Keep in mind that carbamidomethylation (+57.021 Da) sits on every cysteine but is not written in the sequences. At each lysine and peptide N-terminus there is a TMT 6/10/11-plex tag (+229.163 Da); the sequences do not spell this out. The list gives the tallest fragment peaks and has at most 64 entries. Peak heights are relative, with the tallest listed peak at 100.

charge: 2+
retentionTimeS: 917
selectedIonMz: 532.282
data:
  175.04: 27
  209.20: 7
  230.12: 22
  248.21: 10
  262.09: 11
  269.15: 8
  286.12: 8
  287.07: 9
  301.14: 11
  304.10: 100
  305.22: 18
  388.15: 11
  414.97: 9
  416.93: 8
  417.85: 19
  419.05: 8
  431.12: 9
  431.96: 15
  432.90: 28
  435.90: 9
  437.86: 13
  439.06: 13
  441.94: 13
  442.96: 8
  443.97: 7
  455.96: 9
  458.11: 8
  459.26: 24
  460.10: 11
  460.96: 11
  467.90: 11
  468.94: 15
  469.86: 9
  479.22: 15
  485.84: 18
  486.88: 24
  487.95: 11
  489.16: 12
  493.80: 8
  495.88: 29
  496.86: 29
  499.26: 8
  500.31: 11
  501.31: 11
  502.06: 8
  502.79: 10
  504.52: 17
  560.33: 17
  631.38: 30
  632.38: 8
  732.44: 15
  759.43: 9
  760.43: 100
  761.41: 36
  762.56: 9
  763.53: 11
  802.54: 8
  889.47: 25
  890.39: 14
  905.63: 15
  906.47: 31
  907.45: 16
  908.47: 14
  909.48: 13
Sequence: ASATAEER (prob. 99%)
Intensity explained: 38% | Protein: Pyrrolo-quinoline quinone repeat domain-containing protein (PCAL00307_LOCUS15635, A0A7S4A1B3) | Position in protein: 256-263 | Neutral mass: 1062.549 Da | Residues the ladder does not order: none
Labelled peaks: 175.04 y1 | 286.12 y2-H2O | 301.14 b1 | 304.10 y2 | 388.15 b2 | 459.26 b3 | 560.33 b4 | 631.38 b5 | 632.38 b5 isotope | 760.43 b6 | 761.41 b6 isotope | 889.47 b7 | 890.39 b7 isotope

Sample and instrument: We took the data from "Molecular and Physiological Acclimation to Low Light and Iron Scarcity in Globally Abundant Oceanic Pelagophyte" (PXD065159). Biological source: Pelagomonas calceolata. Sample conditions: strain: CCMP1756; material: cells; medium: Aquil synthetic seawater; mixed conditions: iron replete, deplete and resupply at high and low light, day and night, plus pooled reference; fraction: 4. The peptides result from digestion with trypsin. Instrument used: LTQ Orbitrap Velos. Fragmentation used: CID. Fragment m/z values are accurate only to about 0.5.